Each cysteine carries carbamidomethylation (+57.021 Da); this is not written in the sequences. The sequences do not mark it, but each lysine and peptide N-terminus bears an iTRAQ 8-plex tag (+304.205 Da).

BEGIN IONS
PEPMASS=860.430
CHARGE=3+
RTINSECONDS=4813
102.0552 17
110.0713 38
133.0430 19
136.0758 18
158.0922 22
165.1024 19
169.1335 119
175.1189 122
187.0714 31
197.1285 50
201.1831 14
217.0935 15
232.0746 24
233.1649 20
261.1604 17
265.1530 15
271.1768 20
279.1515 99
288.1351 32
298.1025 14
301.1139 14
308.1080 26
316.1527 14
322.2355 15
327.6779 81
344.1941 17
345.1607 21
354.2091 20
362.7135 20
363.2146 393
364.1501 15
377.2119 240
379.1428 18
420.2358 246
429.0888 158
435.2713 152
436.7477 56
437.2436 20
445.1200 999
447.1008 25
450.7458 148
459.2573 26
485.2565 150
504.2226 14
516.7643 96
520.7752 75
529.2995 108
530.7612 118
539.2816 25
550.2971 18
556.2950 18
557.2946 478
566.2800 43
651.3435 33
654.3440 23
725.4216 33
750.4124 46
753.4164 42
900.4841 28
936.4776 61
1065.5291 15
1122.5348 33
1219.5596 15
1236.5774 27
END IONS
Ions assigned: 175.12 is y1 +R; 435.27 is y3 +FL; 550.30 is y4 +D; 651.34 is y5 +T; 750.41 is y6 +V; 936.48 is y8 +GE; 1122.53 is y10 +GE; 1236.58 is y11 +N; 420.24 is b1 +D; 557.29 is b2 +H; 279.15 is b2(2+); 654.34 is b3 +P; 327.68 is b3(2+); 753.42 is b4 +V; 377.21 is b4(2+); 900.48 is b5 +F; 450.75 is b5(2+); 530.76 is b6(2+) +C; 566.28 is b7(2+) +A; 158.09 is y1-NH3; 271.18 is y2-NH3; 1219.56 is y11-NH3; 539.28 is b2-H2O; 529.30 is a2; 725.42 is a4; 169.13 is internal PV-CO; 187.07 is internal GE; 197.13 is internal PV; 232.07 is internal CA; 233.16 is internal FL-CO; 261.16 is internal FL; 301.11 is internal NGE; 308.11 is internal FC; 316.15 is internal VTD; 344.19 is internal PVF; 345.16 is internal CAL; 364.15 is internal TDF; 379.14 is internal FCA; 504.22 is internal PVFC; 102.06 is immonium E; 110.07 is immonium H; 133.04 is immonium C(cam)
Best candidate: DHPVFCALVNGEGEVTDFLR (very high, 99%)
PTMs: only the fixed ones | Calculated mass: 2578.2793 Da | Matched intensity: 55% | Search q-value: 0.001 | Neutral mass: 2578.268 Da | Residues the ladder does not order: L8-V9, G11-E12, G13-E14, F18-L19

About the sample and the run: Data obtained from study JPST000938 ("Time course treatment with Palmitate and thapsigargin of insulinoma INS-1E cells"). Source species: Rattus rattus. Recorded for this sample: material: INS-1E insulinoma cells; strain: INS-1E. The enzyme used for digestion was trypsin. Tandem mass spectra were obtained on LTQ Orbitrap Velos by means of HCD fragmentation.